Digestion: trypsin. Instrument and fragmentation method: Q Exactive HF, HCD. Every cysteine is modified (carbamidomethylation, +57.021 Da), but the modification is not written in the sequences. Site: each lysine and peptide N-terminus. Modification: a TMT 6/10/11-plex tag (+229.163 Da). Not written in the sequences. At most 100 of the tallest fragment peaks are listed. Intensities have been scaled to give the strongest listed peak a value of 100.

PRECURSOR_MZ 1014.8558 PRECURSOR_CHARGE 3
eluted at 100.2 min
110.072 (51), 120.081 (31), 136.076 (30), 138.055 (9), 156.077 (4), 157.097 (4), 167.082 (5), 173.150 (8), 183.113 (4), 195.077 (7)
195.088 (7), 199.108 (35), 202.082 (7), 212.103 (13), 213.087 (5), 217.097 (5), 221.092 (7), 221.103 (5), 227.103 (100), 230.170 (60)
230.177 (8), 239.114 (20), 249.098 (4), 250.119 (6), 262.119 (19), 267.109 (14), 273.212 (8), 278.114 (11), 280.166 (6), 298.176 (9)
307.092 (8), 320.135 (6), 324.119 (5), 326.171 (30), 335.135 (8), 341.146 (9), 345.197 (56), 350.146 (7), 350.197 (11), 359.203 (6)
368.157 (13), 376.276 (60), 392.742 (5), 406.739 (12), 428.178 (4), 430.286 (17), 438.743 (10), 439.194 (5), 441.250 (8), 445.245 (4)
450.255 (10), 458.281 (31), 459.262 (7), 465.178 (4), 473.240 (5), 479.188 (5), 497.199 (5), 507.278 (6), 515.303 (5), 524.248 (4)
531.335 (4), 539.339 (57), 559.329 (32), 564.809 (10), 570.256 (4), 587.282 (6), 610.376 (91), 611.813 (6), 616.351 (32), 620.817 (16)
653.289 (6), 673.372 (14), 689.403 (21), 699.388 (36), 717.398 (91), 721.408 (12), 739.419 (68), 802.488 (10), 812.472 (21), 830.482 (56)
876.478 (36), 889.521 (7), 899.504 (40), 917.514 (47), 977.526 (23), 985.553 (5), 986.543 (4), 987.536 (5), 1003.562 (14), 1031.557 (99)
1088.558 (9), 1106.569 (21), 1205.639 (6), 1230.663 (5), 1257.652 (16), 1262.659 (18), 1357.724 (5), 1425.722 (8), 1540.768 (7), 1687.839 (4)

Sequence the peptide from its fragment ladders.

The precursor appears at m/z 1014.8558 with charge 3+; its neutral mass is 3041.546 Da.

We read the y series from the C-terminus, starting from water plus a proton (19.018):
y1 376.276: +357.258 = K(+229.16)
y2 539.339: +163.063 = Y
y3 610.376: +71.037 = A
y4 739.419: +129.043 = E
y5 876.478: +137.059 = H
y6 977.526: +101.048 = T
y7 1106.569: +129.043 = E
y8 1205.639: +99.070 = V
y9 1262.659: +57.020 = G
y10 1425.722: +163.063 = Y
From the last y ion to the intact peptide (MH+): 1616.83 = a stretch of undetermined residues

The b ladder begins at 1.007 (a proton) and is read from the N-terminus:
b1 345.197: +344.190 = D with the terminal +229.16
b2 458.281: +113.084 = L/I
b3 559.329: +101.048 = T
b4 616.351: +57.022 = G
b5 717.398: +101.047 = T
b6 830.482: +113.084 = L/I
b7 917.514: +87.032 = S
b8 1031.557: +114.043 = N
b10 1257.652: +226.095 = maybe E + P; order not shown

Across the two ladders, b 1257.652 to the complement of y 1425.722: 360.19 = a stretch of undetermined residues

Result: DLTGTLSN[226.095][360.19]YGVETHEAYK, incomplete where a mass is shown. L = Leu or Ile.

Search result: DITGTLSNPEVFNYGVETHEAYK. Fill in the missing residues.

Gap 226.095 -> PE (226.095)
Gap 360.19 -> VFN (360.180)
Total: 3041.539 Da calculated, 3041.546 Da from the precursor.

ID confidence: very high
Labelled peaks:
Imm-H	110.072
Imm-F	120.081
Imm-Y	136.076
internal GV	157.097
internal PE-CO	199.108
internal SN	202.082
internal NP	212.103
internal YG	221.092
internal TH-H2O	221.103
internal PE	227.103
whole tag	230.170
internal TH	239.114
internal HE-H2O	249.098
internal NY-CO	250.119
internal FN	262.119
internal HE	267.109
internal NY	278.114
internal PEV	326.171
internal NYG	335.135
internal NPE	341.146
b1	345.197
internal ETH-H2O	350.146
internal ETH	368.157
y1	376.276
internal SNPE	428.178
a2	430.286
y5++	438.743
internal THEA	439.194
b2	458.281
internal PEVF	473.240
internal ETHE	497.199
internal VFNY	524.248
a3	531.335
y2	539.339
b3	559.329
internal PEVFN	587.282
y3	610.376
b4	616.351
a5	689.403
b5-H2O	699.388
b5	717.398
y4-H2O	721.408
y4	739.419
a6	802.488
b6-H2O	812.472
b6	830.482
y5	876.478
a7	889.521
b7-H2O	899.504
b7	917.514
y6	977.526
a8	1003.562
b8	1031.557
y7-H2O	1088.558
y7	1106.569
y8	1205.639
b10	1257.652
y9	1262.659
y10	1425.722